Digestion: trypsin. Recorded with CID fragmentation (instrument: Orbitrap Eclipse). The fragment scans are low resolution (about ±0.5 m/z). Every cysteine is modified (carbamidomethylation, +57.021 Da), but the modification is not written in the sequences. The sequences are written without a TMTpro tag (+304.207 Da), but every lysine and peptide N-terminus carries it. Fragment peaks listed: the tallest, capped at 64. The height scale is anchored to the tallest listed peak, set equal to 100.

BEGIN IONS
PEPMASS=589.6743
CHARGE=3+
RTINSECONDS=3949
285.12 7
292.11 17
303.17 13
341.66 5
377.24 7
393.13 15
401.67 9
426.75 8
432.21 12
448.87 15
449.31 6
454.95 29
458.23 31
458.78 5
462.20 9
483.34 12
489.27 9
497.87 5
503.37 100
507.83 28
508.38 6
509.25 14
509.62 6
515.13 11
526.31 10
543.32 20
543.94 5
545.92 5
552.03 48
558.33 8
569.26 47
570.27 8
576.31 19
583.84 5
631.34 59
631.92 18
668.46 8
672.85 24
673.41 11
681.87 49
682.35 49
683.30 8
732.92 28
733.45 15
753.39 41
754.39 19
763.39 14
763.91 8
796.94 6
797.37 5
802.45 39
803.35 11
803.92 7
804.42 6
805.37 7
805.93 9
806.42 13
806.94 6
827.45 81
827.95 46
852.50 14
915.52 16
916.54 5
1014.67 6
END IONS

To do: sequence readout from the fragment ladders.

The precursor m/z of 589.6743 at charge 3+ translates to a neutral mass of 1766.001 Da.

y series, C-terminal end first, starting from the mass of water plus a proton (19.018):
y2 303.17: +284.15 = possibly F + H, or H + M(+15.99), or Q + R
y3 432.21: +129.04 = E
y4 569.26: +137.05 = H
y5 682.35: +113.09 = L/I
y6 753.39: +71.04 = A
y7 852.50: +99.11 = V
Going from the last y ion to the whole peptide (MH+): 914.51 = residues not identified by this step

b series, read from the N-terminus, starting from a proton (1.007):
b2 489.27: +488.26 = possibly A + L/I, or P + S, after taking off the terminal +304.21
b3 576.31: +87.04 = S
b4 673.41: +97.10 = P
b5 802.45: +129.04 = E
b6 915.52: +113.07 = L/I
b7 1014.67: +99.15 = V

Partial sequence: {488.26}SPELVALHE{284.15}. Mass does not tell L from I, so L stands for either.

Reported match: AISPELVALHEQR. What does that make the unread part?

488.26 Da is [TMTpro]-AI, whose residues add up to 488.328.
284.15 Da is QR, whose residues add up to 284.160.
The peptide's calculated mass is 1766.001 Da.

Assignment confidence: 0.99
Peak identities: 682.35 [y5] | 569.26 [y4] | 753.39 [y6] | 802.45 [b5] | 458.23 [b6++] | 732.92 [b11++] | 507.83 [b7++] | 543.32 [b8++] | 754.39 [y6 isotope] | 576.31 [b3] | 915.52 [b6] | 852.50 [y7] | 303.17 [y2] | 432.21 [y3] | 483.34 [y8++] | 673.41 [b4] | 803.35 [b5 isotope] | 489.27 [b2] | 426.75 [y7++] | 668.46 [b10++] | 558.33 [b3-H2O] | 570.27 [y4 isotope] | 683.30 [y5 isotope] | 377.24 [y6++] | 449.31 [b6-H2O++] | 1014.67 [b7] | 796.94 [b12++] | 341.66 [y5++] | 916.54 [b6 isotope]